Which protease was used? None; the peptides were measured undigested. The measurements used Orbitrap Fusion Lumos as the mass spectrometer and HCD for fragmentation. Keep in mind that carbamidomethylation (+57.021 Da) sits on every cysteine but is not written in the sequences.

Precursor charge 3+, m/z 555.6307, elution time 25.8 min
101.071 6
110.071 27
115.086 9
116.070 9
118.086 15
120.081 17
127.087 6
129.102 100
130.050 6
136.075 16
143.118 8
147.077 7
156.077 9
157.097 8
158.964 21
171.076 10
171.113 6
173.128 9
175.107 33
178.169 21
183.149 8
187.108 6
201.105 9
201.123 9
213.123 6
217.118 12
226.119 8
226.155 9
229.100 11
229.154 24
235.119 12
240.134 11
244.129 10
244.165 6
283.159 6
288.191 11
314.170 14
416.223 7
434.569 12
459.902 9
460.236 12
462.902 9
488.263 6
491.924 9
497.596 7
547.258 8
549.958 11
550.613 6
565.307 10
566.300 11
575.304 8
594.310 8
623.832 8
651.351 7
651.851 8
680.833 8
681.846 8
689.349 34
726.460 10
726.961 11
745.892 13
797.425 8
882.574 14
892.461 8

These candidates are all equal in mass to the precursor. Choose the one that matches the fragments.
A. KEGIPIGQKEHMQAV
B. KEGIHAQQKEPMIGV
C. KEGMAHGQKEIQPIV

KEGIHAQQKEPMIGV, option B.

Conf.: 99%
Ions assigned: 689.349 b12^2, 175.107 y2, 110.071 H immonium, 118.086 y1, 745.892 b13^2, 240.134 b2-18, 549.958 precursor-17^3, 566.300 b10-18^2, 288.191 y3, 565.307 b5, 575.304 b10^2, 623.832 b11^2, 157.097 y2-18, 680.833 b12-17^2, 892.461 b8, 101.071 Q immonium, 283.159 b5^2